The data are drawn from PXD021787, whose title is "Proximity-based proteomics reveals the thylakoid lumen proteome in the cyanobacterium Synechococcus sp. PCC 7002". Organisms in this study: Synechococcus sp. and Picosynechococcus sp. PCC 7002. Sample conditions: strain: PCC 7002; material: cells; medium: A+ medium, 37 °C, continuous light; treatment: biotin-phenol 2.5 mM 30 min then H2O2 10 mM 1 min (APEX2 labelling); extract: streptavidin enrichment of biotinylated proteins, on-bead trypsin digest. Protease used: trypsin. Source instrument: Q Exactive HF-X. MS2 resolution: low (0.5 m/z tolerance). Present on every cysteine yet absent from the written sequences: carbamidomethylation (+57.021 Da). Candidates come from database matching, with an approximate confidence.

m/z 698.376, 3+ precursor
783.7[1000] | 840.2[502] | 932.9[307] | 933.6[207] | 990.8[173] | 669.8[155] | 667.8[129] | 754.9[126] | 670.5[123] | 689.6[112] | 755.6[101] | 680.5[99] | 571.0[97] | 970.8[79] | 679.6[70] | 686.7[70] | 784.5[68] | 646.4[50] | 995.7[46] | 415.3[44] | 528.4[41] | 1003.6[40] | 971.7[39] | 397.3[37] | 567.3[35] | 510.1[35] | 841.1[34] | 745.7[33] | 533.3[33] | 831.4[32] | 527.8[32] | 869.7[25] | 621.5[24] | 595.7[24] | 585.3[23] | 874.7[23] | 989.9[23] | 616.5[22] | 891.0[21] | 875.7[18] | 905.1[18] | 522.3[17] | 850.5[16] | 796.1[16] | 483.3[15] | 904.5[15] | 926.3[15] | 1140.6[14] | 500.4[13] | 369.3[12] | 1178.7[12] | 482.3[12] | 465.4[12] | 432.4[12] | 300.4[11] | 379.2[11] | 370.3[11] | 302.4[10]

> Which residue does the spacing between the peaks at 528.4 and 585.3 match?
The spacing of 56.9 matches glycine (G), whose residue mass is 57.0.

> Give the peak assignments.
783.7  y15++
840.2  y16++
932.9  y18++
990.8  y19++
669.8  y12++
754.9  y14++
689.6  y13-H2O++
680.5  b7-H2O+
571.0  y10++
646.4  y6+
528.4  b5+
1003.6  y9+
397.3  b4-H2O+
567.3  b6-H2O+
745.7  y7+
533.3  y5+
621.5  y11++
585.3  b6+
874.7  y8+

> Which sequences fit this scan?
LDGELGLGPTHEEVITTIAK (almost certain, 99%)

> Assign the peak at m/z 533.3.
mz=533.3; ion=y5+; description=the last 5 residues (TTIAK), charge 1+

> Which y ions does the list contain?
y5, y6, y7, y8, y9, y10, y11, y12, y14, y15, y16, y18 and y19.